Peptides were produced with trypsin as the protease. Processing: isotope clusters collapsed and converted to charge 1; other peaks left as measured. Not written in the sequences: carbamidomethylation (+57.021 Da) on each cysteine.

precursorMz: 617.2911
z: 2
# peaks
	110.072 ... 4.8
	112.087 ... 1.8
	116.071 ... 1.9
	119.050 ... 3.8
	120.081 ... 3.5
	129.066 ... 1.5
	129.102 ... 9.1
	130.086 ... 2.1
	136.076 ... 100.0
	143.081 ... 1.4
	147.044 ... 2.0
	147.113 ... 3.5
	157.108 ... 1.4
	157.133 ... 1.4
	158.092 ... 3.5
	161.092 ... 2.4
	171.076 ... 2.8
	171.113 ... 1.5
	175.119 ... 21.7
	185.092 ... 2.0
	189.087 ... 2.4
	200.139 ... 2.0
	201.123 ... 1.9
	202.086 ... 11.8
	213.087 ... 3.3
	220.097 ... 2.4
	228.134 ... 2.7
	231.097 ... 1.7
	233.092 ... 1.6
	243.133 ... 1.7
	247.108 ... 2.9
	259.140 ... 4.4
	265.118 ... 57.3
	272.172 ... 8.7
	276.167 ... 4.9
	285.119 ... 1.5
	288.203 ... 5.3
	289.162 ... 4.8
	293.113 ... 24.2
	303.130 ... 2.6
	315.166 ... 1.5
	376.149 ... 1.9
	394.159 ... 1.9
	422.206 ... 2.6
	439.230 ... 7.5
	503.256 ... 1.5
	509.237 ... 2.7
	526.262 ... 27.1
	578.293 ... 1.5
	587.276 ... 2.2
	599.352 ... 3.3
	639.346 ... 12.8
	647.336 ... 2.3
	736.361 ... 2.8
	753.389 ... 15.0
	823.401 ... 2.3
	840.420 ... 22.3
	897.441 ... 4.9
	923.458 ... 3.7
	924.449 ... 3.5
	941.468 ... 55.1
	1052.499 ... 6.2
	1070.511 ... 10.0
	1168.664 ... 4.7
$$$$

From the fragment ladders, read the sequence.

The neutral mass calculated from the precursor m/z 617.2911 and charge 2+ is 1232.568 Da.

The y series is read from the C-terminus and starts from water plus a proton (19.018):
y1 175.119: +156.101 = R
y2 276.167: +101.048 = T
y3 439.230: +163.063 = Y
y4 526.262: +87.032 = S
y5 639.346: +113.084 = L/I
y6 753.389: +114.043 = N
y7 840.420: +87.031 = S
y8 941.468: +101.048 = T
y9 1070.511: +129.043 = E
MH+ minus the last y ion: 163.06 = Y

The b series is read from the N-terminus and starts from a proton (1.007):
b2 293.113: +292.106 = a gap that fits E + Y (order open)
b3 394.159: +101.046 = T

Assigned peptide YETSNLSYTR, theoretical mass 1232.567 Da. Caveat: nothing in these steps tells L from I.

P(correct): 0.99
Marked peaks: y1 = 175.119, y2 = 276.167, y3 = 439.230, y4 = 526.262, y5 = 639.346, y6 = 753.389, y7 = 840.420, y8 = 941.468, y9 = 1070.511, b2 = 293.113, b3 = 394.159, y1-H2O = 157.108, y1-NH3 = 158.092, y2-NH3 = 259.140, y3-NH3 = 422.206, y4-NH3 = 509.237, y6-NH3 = 736.361, y7-NH3 = 823.401, y8-H2O = 923.458, y8-NH3 = 924.449, y9-H2O = 1052.499, b3-H2O = 376.149, a2 = 265.118, internal TS-CO = 161.092, internal TS-H2O = 171.076, internal TS = 189.087, internal NL-CO = 200.139, internal LS = 201.123, internal ET-H2O = 213.087, internal NL = 228.134, internal ET = 231.097, internal TSN-H2O = 285.119, internal TSN = 303.130, internal SNL = 315.166, Imm-R-NH3 = 112.087, Imm-Y = 136.076